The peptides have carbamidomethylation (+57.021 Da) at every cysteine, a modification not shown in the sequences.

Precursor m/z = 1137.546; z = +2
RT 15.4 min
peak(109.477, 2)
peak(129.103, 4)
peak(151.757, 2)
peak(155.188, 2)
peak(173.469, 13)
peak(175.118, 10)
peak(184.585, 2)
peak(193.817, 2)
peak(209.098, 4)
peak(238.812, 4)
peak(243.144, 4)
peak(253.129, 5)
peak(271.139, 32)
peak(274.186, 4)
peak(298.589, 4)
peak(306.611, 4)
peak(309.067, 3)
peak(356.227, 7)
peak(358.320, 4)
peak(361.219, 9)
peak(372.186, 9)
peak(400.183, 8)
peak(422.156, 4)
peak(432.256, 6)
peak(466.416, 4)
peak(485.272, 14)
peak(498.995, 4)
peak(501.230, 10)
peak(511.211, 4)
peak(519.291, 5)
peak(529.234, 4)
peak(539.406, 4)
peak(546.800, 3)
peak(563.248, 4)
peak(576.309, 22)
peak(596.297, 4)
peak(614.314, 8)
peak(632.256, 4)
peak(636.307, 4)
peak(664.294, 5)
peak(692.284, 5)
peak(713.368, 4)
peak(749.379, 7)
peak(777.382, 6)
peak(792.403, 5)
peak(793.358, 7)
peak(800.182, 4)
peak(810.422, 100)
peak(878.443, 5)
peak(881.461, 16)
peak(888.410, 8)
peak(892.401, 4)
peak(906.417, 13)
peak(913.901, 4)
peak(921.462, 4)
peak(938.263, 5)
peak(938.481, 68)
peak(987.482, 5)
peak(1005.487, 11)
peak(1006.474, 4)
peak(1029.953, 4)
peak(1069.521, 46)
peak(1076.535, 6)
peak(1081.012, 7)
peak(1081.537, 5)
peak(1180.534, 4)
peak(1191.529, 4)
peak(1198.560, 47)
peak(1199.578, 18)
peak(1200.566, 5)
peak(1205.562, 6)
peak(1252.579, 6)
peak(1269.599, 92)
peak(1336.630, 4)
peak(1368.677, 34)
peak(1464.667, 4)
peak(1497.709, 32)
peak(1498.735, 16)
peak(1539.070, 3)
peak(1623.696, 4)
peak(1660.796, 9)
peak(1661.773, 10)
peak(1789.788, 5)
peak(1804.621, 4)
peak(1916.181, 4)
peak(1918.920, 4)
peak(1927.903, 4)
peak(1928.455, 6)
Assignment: IK[+114.0429]EEYEVAEMGAPHGSASVR
Reliability: 99%
Runners-up: -
Modifications: a diglycine remnant of ubiquitin on K2
Formula: C96H152N28O34S
Calculated mass: 2273.0746 Da
Explained intensity: 71%
From protein: Interferon-induced transmembrane protein 3 (Ifitm3, Q9CQW9)
Protein positions: 23-42
Stretches of unproven order: none
Ion assignments: y1 (175.118) | y2 (274.186) | y3 (361.219) | y4 (432.256) | y5 (519.291) | y6 (576.309) | y7 (713.368) | y8 (810.422) | y9 (881.461) | y10 (938.481) | y11 (1069.521) | y12 (1198.560) | y13 (1269.599) | y14 (1368.677) | y15 (1497.709) | y16 (1660.796) | y19(2+) (1081.012) | b2 (356.227) | b3 (485.272) | b4 (614.314) | b5 (777.382) | b6 (906.417) | b7 (1005.487) | b8 (1076.535) | b9 (1205.562) | b12 (1464.667) | y8-H2O (792.403) | y10-NH3 (921.462) | y13-NH3 (1252.579) | b4-H2O (596.297) | b6-H2O (888.410) | b7-H2O (987.482) | a5 (749.379) | int. K[+114.0429]E (372.186) | int. EEY (422.156) | int. K[+114.0429]EE (501.230) | int. K[+114.0429]EEY (664.294)

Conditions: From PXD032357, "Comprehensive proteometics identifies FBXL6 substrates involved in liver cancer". The sample comes from Mus musculus. Experimental condition: material: liver tissue; health: hepatocellular carcinoma. Digestion enzyme: trypsin. Instrument used: Orbitrap Fusion. Fragmentation used: HCD.